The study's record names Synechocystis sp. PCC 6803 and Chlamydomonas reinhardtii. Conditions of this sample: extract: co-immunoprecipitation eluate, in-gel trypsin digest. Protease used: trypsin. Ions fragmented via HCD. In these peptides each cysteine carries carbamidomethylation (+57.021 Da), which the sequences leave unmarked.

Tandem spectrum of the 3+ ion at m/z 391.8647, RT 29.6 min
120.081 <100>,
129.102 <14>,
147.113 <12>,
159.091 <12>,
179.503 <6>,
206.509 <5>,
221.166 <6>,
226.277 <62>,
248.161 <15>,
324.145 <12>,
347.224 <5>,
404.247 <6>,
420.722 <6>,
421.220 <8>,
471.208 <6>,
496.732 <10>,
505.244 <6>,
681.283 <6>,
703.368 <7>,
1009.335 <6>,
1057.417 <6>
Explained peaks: 120.081 -> Imm-F, 129.102 -> y1-18, 147.113 -> y1, 159.091 -> Imm-W, 248.161 -> y2, 324.145 -> WH internal, 347.224 -> y3, 420.722 -> y7(2+), 471.208 -> b3, 505.244 -> b8-18(2+), 703.368 -> y6
Possible identities:
* FWHNQNVTK | 99%
Formula: C54H76N16O14
Explained intensity: 62%
Bonds covered: 5 of 8
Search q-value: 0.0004
Protein: Small ribosomal subunit protein uS3c (rps3, Q08365)
Observed mass: 1172.572 Da